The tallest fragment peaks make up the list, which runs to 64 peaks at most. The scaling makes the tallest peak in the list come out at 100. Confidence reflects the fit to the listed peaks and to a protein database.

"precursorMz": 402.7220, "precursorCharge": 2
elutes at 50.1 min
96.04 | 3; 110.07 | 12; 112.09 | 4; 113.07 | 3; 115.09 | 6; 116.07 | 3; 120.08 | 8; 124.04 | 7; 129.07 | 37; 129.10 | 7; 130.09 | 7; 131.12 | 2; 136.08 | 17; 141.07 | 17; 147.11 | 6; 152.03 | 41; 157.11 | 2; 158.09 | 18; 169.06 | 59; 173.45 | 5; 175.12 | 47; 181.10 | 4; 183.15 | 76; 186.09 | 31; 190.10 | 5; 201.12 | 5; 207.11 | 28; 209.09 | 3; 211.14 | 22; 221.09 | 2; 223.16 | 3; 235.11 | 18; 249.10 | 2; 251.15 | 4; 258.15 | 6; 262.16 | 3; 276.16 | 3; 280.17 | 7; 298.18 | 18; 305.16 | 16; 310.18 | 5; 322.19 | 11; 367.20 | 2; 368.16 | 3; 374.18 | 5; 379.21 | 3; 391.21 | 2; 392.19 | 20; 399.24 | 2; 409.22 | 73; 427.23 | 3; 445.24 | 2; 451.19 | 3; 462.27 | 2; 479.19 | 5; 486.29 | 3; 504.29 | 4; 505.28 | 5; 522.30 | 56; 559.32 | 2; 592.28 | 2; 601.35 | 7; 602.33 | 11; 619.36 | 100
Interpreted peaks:
175.12 → y1 +R
322.19 → y2 +F
409.22 → y3 +S
522.30 → y4 +I
619.36 → y5 +P
310.18 → y5^2
186.09 → b2 +GQ
157.11 → y1-H2O
305.16 → y2-NH3
391.21 → y3-H2O
392.19 → y3-NH3
504.29 → y4-H2O
505.28 → y4-NH3
601.35 → y5-H2O
602.33 → y5-NH3
169.06 → b2-NH3
158.09 → a2
183.15 → internal PI-CO
201.12 → internal IS
207.11 → internal SF-CO
211.14 → internal PI
235.11 → internal SF
280.17 → internal PIS-H2O
298.18 → internal PIS
445.24 → internal PISF
112.09 → imm. R-NH3
120.08 → imm. F
Peptide: GQPISFR - 0.99
Modifications: none; Elemental formula: C36H57N11O10; Mass error: +0.6 ppm; Matched intensity: 73%; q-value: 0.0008; Protein: Glutamate dehydrogenase (gluD, D5RE87); Protein positions: 398-404

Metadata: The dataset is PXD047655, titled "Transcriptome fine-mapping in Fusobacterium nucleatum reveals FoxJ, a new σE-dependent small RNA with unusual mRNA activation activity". Derived from Fusobacterium nucleatum subsp. nucleatum ATCC 23726. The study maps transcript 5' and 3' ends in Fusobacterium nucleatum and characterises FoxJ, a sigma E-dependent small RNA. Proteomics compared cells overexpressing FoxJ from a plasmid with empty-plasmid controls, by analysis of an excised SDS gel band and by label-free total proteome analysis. Conditions of this sample: strain: ATCC 23726; material: cells; genome: NZ_CP028109.1. The digesting enzyme was trypsin. MS/MS on Orbitrap Fusion, fragmentation by HCD.